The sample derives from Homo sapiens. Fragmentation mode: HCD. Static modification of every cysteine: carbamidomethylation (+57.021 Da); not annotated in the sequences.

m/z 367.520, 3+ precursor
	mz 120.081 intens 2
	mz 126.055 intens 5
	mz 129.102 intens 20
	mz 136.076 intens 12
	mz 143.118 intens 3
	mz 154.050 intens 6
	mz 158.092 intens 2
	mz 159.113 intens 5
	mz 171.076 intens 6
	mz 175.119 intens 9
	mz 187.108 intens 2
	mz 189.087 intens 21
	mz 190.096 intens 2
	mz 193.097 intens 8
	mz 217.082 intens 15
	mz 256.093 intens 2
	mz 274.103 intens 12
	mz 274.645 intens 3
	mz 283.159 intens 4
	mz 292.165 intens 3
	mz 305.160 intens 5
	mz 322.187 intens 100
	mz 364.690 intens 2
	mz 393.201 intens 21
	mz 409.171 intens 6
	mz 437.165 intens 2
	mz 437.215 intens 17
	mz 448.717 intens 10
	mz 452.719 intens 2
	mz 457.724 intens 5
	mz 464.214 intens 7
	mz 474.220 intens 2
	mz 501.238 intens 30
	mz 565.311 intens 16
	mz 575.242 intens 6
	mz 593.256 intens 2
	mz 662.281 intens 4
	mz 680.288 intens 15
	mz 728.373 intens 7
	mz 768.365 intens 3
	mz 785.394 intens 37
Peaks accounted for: y1 175.119 | y2 322.187 | y3 437.215 | y4 565.311 | y4++ 283.159 | y5 728.373 | y5++ 364.690 | y6 785.394 | y6++ 393.201 | y7++ 457.724 | y8++ 501.238 | b2 187.108 | y1-NH3 158.092 | y2-NH3 305.160 | y4-NH3++ 274.645 | y6-NH3 768.365 | y7-H2O++ 448.717 | a2 159.113 | internal SE-CO 189.087 | internal SE 217.082 | internal SEG-H2O 256.093 | internal SEG 274.103 | internal YK 292.165 | internal SEGY 437.165 | internal GYKD 464.214 | Imm-F 120.081 | Imm-Y 136.076
Peptide matches:
- VSEGYKDFR, probability 90%
Theoretical neutral mass: 1099.5298 Da
Matched intensity: 80%
Bonds covered: 8 of 8
From protein: Cytidine deaminase (CDA, P32320)
Organism: Homo sapiens
Neutral mass: 1099.538 Da
Order not fixed by the main ion series: none